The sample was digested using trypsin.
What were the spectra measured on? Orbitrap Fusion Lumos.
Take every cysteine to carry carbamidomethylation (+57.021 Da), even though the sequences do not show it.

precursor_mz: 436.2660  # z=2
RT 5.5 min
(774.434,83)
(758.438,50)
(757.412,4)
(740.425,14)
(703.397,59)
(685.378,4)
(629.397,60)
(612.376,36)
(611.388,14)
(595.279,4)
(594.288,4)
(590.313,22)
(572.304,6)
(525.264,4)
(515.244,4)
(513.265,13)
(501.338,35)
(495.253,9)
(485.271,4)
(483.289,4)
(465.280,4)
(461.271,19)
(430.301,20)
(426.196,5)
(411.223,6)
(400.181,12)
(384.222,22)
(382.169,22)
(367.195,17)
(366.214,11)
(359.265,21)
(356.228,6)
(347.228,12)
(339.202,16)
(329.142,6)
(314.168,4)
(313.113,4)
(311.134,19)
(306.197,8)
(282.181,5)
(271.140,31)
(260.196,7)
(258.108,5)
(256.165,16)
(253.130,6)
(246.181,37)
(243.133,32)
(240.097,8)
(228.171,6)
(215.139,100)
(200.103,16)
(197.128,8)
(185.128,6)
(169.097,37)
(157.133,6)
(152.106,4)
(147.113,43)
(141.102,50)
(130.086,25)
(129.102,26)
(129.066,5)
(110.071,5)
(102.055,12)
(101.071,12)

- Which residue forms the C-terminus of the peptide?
  Lysine, i.e. K.

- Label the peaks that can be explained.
  147.113: y1+
246.181: y2+
359.265: y3+
430.301: y4+
501.338: y5+
629.397: y6+
758.438: y7+
243.133: b2+
513.265: b5+
129.102: y1-H2O+
130.086: y1-NH3+
228.171: y2-H2O+
612.376: y6-NH3+
740.425: y7-H2O+
495.253: b5-H2O+
215.139: a2+
485.271: a5+
157.133: AI-CO internal
185.128: AI internal
200.103: QA internal
240.097: EQ-H2O internal
256.165: AAI internal
258.108: EQ internal
271.140: QAA internal
311.134: EQA-H2O internal
329.142: EQA internal
384.222: QAAI internal
400.181: EQAA internal
101.071: immonium Q
102.055: immonium E

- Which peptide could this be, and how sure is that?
  LEQAAIVK
Estimated probability: 0.99
Could also be: none

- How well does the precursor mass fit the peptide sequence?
  Expected m/z 436.2660; deviation 0.0 ppm.